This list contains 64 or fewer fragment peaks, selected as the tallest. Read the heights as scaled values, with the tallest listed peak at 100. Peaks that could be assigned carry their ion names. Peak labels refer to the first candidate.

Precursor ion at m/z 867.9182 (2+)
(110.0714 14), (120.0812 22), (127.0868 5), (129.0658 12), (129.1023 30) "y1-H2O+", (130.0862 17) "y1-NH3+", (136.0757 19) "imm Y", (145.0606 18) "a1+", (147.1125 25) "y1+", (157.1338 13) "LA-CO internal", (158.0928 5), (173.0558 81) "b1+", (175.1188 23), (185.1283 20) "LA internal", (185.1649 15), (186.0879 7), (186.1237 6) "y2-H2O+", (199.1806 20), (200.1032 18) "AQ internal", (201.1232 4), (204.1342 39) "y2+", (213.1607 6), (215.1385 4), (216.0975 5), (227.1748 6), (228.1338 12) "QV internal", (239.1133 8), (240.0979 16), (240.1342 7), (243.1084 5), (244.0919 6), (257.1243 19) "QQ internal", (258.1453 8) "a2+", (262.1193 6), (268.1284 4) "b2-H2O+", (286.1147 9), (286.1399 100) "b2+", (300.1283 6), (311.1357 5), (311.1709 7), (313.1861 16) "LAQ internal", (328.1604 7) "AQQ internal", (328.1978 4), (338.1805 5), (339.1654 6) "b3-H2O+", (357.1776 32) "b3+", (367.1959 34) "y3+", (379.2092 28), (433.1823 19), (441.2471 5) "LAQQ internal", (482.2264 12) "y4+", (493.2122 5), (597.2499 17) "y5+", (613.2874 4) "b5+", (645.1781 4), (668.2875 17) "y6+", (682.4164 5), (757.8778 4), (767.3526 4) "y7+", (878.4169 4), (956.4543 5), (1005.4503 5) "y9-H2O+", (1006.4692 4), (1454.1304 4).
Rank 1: [+43.0058]-ELAQQVQQVADDYGK
Assignment confidence: highly likely
Modifications: carbamylation on the N-terminus | Calculated monoisotopic mass: 1733.8220 Da | Precursor error: -0.1 ppm | Backbone bonds with an ion: 11 of 14 | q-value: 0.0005 | From protein: Probable ATP-dependent RNA helicase DDX17 (DDX17, Q92841) | Position in protein: 255-269 | Species: Homo sapiens

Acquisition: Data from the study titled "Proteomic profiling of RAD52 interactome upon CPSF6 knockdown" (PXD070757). Sample from Homo sapiens. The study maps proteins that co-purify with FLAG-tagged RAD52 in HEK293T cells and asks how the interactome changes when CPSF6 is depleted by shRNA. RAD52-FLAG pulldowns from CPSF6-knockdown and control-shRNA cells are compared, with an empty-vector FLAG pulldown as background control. The sample: strain: HEK293T; material: cells; genotype: control shRNA; treatment: RAD52-FLAG bait; extract: anti-FLAG immunoprecipitation. The peptides come from proteins digested with trypsin. For these measurements the instrument was Q Exactive and fragmentation was done by HCD.